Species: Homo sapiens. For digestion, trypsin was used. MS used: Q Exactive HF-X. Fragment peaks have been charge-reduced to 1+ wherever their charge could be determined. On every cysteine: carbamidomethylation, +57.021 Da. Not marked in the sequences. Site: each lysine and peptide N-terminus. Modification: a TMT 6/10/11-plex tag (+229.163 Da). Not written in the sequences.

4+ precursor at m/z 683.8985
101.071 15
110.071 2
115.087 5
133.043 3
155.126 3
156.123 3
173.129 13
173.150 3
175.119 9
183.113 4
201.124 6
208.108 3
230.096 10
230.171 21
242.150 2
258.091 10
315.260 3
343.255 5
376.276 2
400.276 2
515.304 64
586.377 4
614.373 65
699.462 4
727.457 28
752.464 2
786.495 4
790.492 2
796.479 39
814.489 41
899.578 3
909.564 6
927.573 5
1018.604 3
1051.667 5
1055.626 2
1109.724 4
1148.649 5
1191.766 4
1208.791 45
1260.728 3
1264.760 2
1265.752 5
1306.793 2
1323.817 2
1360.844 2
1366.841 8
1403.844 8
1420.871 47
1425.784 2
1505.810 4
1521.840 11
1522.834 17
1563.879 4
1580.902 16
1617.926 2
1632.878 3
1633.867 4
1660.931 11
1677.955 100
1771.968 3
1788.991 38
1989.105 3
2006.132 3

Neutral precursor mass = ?
Multiplying (m/z − 1.00728) by 4 gives a neutral mass of 2731.565 Da.

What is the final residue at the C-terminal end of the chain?
R = arginine.

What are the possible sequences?
LGDVISIQPCPDVKYGKR
Match probability: 0.99

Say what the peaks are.
y10 (1677.955) | b4 (614.373) | b3 (515.304) | y8 (1420.871) | y6 (1208.791) | b6 (814.489) | b6-H2O (796.479) | y11-NH3 (1788.991) | b5 (727.457) | intact tag (230.171) | y9 (1580.902) | imm. Q (101.071) | IS-CO internal (173.129) | y10-NH3 (1660.931) | PC internal (258.091) | PC-CO internal (230.096) | y1 (175.119) | y8-NH3 (1403.844) | IS internal (201.124) | b7-H2O (909.564) | b7 (927.573) | b1 (343.255) | y9-NH3 (1563.879) | a6 (786.495) | y6-NH3 (1191.766) | IS-H2O internal (183.113) | a5 (699.462) | a4 (586.377) | y5 (1109.724) | y13 (2006.132) | imm. C(cam) (133.043) | y13-NH3 (1989.105) | a7 (899.578) | a1 (315.260) | y7 (1323.817) | IQ internal (242.150) | b8 (1055.626) | y4 (752.464) | b2 (400.276) | y7-NH3 (1306.793)

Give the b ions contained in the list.
b1, b2, b3, b4, b5, b6, b7 and b8.

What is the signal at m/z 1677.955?
m/z 1677.955 is due to y10, that is, the last 10 residues (PCPDVKYGKR), charge 1+.

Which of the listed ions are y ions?
y1, y4, y5, y6, y7, y8, y9, y10 and y13.

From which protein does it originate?
Transitional endoplasmic reticulum ATPase (VCP, P55072), residues 96 to 113.